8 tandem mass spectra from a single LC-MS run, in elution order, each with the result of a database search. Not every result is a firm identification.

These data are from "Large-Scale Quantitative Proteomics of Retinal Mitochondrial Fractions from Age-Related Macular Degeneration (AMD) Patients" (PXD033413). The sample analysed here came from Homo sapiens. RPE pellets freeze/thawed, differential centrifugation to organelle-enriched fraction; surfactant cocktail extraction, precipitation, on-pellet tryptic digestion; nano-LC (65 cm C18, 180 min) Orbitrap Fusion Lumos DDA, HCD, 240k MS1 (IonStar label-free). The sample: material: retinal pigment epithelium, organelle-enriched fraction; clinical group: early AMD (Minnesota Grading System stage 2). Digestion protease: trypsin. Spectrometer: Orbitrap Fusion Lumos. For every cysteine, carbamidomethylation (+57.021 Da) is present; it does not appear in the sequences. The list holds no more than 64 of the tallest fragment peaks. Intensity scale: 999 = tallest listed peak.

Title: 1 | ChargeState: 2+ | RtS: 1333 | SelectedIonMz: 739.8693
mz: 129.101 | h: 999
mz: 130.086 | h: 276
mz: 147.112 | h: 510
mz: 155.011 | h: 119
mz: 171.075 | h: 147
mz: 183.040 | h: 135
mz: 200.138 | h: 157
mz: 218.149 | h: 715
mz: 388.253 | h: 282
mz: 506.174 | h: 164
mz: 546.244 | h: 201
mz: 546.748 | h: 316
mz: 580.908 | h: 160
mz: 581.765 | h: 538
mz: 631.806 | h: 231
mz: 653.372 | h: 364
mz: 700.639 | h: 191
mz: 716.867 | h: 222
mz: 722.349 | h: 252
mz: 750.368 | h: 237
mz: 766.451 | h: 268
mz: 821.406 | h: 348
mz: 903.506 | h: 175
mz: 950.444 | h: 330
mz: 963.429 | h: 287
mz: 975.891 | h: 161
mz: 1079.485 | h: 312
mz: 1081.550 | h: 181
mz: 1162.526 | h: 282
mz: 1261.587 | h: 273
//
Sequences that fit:
- [+27.9949]-GSNTTSHLHQAVAK (very low)
- GSNTTS[+27.9949]HLHQAVAK (very low)
- GS[+27.9949]NTTSHLHQAVAK (very low)
- GSNT[+27.9949]TSHLHQAVAK (very low)
The doubt is over which residue is modified.
Assignments for the first candidate: y1 147.112; y2 218.149; y4 388.253; y6 653.372; y7 766.451; y8 903.506; b9 963.429; b10 2+ 546.244; b11 1162.526; b11 2+ 581.765; b12 1261.587; y1-H2O 129.101; y1-NH3 130.086; y2-H2O 200.138

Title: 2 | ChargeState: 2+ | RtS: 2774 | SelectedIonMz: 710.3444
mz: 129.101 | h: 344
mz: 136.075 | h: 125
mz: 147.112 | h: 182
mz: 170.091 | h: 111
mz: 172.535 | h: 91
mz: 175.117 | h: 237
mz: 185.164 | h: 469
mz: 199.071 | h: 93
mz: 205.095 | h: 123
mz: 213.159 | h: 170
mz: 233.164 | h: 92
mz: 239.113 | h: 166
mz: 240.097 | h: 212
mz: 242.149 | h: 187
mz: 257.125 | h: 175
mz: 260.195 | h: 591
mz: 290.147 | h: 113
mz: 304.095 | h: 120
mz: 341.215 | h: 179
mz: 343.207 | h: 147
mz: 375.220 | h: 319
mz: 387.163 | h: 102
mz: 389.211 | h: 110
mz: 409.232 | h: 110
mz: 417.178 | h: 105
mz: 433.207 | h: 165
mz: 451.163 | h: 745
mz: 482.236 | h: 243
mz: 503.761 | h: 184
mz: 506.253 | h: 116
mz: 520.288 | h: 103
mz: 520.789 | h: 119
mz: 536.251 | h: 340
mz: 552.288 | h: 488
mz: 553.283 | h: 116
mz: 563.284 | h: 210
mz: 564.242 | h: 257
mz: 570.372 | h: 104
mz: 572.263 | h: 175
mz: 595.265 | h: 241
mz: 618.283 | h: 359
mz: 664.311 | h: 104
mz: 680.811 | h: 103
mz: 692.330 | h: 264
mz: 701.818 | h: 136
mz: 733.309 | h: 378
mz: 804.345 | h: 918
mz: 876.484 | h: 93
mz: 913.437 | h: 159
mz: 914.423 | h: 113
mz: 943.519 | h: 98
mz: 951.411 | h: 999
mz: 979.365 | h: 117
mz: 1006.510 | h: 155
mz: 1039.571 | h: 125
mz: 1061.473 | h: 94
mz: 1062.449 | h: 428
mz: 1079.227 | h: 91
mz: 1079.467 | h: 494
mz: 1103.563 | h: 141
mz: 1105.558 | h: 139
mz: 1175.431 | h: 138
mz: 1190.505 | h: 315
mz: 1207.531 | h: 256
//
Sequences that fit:
- VLQQFADNDVS[+27.9949]R (high)
Assignments: y1 175.117; y2 290.147; y3 389.211; y5 618.283; y6 733.309; y7 804.345; y8 951.411; y9 1079.467; y10 1207.531; b2 213.159; b3 341.215; y9-H2O 1061.473; y9-NH3 1062.449; y10-NH3 1190.505; y10-H2O 2+ 595.265; a2 185.164

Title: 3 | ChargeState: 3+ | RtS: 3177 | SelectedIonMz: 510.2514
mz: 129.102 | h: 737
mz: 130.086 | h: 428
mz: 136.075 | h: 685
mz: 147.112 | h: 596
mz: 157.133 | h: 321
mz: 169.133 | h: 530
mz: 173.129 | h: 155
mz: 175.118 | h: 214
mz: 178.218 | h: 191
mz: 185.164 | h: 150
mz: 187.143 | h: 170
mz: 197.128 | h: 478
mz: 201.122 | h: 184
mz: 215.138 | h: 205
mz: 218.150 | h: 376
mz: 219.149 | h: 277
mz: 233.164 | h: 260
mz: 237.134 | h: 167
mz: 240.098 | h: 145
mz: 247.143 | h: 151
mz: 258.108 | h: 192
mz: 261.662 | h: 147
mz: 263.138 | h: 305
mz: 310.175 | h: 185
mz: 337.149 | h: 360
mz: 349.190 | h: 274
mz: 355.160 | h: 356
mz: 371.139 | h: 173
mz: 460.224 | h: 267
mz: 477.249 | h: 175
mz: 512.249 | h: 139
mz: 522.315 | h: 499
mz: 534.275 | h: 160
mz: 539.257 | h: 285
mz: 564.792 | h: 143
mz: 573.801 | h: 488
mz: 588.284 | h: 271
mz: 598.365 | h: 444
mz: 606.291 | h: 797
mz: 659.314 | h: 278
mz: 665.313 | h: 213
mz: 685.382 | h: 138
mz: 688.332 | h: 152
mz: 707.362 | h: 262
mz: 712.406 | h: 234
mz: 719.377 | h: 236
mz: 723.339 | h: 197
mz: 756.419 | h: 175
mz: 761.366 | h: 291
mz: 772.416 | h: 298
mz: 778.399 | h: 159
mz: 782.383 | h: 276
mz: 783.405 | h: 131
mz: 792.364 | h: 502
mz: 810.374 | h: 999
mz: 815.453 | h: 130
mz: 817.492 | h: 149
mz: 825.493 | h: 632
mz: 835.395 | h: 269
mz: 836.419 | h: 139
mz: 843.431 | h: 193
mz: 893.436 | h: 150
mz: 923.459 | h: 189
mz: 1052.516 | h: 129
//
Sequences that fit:
- DN[-17.0265]GIRPSSLEQMAK (moderate)
Assignments: y1 147.112; y2 218.150; y3 349.190; y4 477.249; y5 606.291; y6 719.377; y8 893.436; y10 2+ 573.801; y13 2+ 707.362; b5 539.257; b7 723.339; b8 810.374; b9 923.459; y1-H2O 129.102; y1-NH3 130.086; y2-NH3 201.122; y4-NH3 460.224; y5-H2O 588.284; y10-H2O 2+ 564.792; b8-H2O 792.364; a8 782.383

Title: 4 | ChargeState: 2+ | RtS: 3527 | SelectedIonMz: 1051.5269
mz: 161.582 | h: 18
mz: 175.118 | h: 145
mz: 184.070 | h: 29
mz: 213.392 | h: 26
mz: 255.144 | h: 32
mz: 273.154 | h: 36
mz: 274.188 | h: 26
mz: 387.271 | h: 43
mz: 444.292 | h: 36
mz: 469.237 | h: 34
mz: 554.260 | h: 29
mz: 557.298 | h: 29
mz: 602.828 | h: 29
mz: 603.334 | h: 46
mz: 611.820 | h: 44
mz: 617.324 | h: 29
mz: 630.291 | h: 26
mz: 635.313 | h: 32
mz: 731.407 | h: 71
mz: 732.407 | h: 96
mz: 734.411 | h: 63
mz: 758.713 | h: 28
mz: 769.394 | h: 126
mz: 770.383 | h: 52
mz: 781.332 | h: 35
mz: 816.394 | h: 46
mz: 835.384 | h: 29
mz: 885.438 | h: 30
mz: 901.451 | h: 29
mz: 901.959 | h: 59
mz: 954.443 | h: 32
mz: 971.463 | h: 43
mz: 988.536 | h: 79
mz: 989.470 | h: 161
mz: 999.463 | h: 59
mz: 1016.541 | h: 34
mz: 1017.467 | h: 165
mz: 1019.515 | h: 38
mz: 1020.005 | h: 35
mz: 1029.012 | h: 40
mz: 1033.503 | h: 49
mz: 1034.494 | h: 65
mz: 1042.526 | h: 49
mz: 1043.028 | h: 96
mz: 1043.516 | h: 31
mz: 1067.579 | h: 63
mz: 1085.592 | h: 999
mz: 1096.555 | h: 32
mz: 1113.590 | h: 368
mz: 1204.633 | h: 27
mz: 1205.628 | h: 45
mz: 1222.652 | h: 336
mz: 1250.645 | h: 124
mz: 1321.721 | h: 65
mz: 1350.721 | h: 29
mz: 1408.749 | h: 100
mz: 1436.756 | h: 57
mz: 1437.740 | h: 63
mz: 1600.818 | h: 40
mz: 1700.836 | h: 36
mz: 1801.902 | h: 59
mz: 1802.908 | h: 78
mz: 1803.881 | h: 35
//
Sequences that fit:
- GSGVTT[+27.9949]YSVHPGTVQSELVR (low)
- GSGVTTYS[+27.9949]VHPGTVQSELVR (very low)
- GSGVT[+27.9949]TYSVHPGTVQSELVR (very low)
The doubt is over which residue is modified.
Assignments for the first candidate: y1 175.118; y2 274.188; y3 387.271; y5 603.334; y6 731.407; y9 988.536; y10 1085.592; y11 1222.652; y11 2+ 611.820; y12 1321.721; y13 1408.749; y15 1700.836; y16 1801.902; y16 2+ 901.451; b8 781.332; b10 1017.467; y10-H2O 1067.579; y11-H2O 1204.633; y11-NH3 1205.628; y11-H2O 2+ 602.828; b3-H2O 184.070; b10-H2O 999.463; a10 989.470; precursor-H2O 2+ 1042.526; precursor-NH3 2+ 1043.028; y16 2+ iso1 901.959; y16 iso1 1802.908

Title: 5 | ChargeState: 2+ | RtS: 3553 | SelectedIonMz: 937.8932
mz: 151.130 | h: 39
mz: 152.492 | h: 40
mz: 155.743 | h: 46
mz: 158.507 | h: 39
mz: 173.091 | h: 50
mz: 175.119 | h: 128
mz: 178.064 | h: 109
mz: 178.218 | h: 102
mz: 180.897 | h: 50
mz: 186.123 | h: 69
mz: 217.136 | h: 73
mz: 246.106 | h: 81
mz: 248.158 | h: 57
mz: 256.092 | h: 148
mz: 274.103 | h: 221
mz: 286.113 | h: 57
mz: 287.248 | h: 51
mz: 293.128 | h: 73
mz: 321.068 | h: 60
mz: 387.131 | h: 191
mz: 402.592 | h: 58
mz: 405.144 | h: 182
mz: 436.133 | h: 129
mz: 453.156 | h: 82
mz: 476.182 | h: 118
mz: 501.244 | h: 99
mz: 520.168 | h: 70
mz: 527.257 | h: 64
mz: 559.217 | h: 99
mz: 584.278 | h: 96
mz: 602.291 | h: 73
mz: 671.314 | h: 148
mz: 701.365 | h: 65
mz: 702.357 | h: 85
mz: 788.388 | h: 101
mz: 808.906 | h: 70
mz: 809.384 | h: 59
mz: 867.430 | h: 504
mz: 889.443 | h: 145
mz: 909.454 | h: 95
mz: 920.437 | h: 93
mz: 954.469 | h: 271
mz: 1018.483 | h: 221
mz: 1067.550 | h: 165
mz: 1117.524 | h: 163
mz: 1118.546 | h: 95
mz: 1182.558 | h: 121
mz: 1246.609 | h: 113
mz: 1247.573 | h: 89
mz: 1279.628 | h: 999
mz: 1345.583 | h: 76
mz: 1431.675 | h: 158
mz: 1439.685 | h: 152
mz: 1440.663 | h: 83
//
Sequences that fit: no confident match

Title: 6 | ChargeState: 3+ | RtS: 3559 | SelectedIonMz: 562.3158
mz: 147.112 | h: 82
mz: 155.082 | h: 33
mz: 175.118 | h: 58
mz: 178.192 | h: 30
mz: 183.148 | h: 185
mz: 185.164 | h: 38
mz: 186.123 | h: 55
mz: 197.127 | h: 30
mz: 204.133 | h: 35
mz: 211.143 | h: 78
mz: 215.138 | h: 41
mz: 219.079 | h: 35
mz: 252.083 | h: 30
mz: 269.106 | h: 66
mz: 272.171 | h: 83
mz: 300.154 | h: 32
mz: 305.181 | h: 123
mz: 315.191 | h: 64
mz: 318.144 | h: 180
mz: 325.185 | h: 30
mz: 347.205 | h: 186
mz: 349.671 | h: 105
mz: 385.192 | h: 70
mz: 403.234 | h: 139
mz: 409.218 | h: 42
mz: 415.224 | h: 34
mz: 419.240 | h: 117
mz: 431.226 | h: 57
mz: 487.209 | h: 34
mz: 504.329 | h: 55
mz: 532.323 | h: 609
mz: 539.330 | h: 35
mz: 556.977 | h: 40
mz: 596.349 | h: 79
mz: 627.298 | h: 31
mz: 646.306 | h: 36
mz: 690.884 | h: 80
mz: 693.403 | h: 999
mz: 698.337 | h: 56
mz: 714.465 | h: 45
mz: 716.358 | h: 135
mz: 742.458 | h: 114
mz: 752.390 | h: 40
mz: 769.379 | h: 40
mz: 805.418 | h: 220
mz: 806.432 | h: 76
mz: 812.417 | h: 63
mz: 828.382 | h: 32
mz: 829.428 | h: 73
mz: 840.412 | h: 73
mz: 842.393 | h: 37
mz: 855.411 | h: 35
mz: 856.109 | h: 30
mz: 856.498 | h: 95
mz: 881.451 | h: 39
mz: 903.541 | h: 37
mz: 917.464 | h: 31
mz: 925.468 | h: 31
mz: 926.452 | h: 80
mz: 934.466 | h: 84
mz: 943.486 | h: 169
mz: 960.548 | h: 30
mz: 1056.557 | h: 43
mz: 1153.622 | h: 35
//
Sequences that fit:
- RYVLPLNIDKAD[-18.0106]TGK (low)
- RYVLPLNID[-18.0106]KADTGK (low)
The doubt is over which residue is modified.
Assignments for the first candidate: y1 147.112; y2 204.133; y3 305.181; y7 716.358; y8 829.428; y8 2+ 415.224; y9 943.486; y10 1056.557; y11 1153.622; b3 419.240; b4 532.323; b5 2+ 315.191; b6 742.458; b7 856.498; b12 2+ 690.884; y2-H2O 186.123; y7-H2O 698.337; y7-H2O 2+ 349.671; y8-NH3 812.417; y9-H2O 925.468; y9-NH3 926.452; a4 504.329; a6 714.465; PLN internal 325.185

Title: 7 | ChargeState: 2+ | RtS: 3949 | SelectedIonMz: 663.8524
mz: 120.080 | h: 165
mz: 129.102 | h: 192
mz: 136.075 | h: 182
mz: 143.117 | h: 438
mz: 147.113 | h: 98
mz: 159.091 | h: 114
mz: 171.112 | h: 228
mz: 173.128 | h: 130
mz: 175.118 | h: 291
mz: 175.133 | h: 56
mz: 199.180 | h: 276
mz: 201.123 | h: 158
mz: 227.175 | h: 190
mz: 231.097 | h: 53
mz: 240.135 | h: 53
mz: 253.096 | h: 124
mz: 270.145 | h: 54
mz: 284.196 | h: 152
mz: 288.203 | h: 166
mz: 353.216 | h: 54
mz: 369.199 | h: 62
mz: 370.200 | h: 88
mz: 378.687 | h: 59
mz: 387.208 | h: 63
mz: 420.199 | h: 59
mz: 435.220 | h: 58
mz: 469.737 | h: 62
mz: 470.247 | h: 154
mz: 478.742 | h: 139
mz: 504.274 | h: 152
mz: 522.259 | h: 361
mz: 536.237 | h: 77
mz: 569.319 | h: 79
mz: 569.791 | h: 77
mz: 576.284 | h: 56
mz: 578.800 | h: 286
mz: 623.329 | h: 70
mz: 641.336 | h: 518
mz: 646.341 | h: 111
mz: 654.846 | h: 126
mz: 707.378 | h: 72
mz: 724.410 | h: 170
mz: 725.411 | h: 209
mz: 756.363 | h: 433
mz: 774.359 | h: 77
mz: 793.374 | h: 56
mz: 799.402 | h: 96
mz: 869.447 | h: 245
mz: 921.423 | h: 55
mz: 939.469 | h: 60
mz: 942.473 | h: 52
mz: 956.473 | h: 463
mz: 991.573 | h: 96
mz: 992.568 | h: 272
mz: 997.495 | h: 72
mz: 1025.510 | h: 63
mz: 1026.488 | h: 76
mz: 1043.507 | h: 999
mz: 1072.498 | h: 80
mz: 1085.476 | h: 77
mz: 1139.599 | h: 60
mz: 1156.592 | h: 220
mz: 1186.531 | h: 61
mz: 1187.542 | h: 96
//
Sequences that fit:
- GLLSSLDHTS[+27.9949]IR (moderate)
- GLLSSLDHT[+27.9949]SIR (very low)
The doubt is over which residue is modified.
Assignments for the first candidate: y1 175.118; y2 288.203; y4 504.274; y5 641.336; y6 756.363; y6 2+ 378.687; y7 869.447; y8 956.473; y8 2+ 478.742; y9 1043.507; y9 2+ 522.259; y10 1156.592; y10 2+ 578.800; b2 171.112; b3 284.196; y5-H2O 623.329; y8-H2O 2+ 469.737; y9-NH3 1026.488; y10-H2O 2+ 569.791; b4-H2O 353.216; a2 143.117; precursor-H2O 2+ 654.846; LS-CO internal 173.128; LL-CO internal 199.180; LS internal 201.123; LL internal 227.175

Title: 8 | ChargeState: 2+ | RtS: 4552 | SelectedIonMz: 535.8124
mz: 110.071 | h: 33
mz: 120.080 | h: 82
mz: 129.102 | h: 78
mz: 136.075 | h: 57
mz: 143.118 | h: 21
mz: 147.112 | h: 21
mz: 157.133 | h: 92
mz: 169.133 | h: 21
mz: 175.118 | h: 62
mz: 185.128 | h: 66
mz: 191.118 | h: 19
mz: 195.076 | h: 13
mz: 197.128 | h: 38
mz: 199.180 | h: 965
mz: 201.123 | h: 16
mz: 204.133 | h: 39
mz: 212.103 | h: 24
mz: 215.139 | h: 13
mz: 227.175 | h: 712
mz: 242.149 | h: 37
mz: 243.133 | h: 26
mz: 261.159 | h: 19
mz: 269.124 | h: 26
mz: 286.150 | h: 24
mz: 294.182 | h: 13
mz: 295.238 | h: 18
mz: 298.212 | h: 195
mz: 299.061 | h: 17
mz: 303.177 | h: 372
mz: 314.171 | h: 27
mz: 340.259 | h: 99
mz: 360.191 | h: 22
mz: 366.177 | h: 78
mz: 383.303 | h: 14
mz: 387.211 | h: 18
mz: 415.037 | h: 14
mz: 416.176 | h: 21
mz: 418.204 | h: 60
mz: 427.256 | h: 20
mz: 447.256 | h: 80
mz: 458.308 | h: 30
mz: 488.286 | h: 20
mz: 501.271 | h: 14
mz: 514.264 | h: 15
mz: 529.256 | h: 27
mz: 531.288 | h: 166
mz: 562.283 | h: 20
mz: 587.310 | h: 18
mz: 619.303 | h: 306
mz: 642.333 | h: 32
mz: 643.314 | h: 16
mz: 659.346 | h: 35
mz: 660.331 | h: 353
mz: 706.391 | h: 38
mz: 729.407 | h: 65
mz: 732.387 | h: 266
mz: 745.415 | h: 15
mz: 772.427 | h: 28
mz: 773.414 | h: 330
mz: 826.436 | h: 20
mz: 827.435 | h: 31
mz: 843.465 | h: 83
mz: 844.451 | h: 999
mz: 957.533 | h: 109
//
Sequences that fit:
- LLALQ[+0.9840]LDQR (very high)
Assignments: y1 175.118; y2 303.177; y3 418.204; y4 531.288; y5 660.331; y6 773.414; y6 2+ 387.211; y7 844.451; y8 957.533; b2 227.175; b3 298.212; y2-NH3 286.150; y4-NH3 514.264; y7-H2O 826.436; a2 199.180; LA-CO internal 157.133; LA internal 185.128; LQ[+0.9840]-CO internal 215.139; LQ[+0.9840] internal 243.133; ALQ[+0.9840] internal 314.171; LALQ[+0.9840] internal 427.256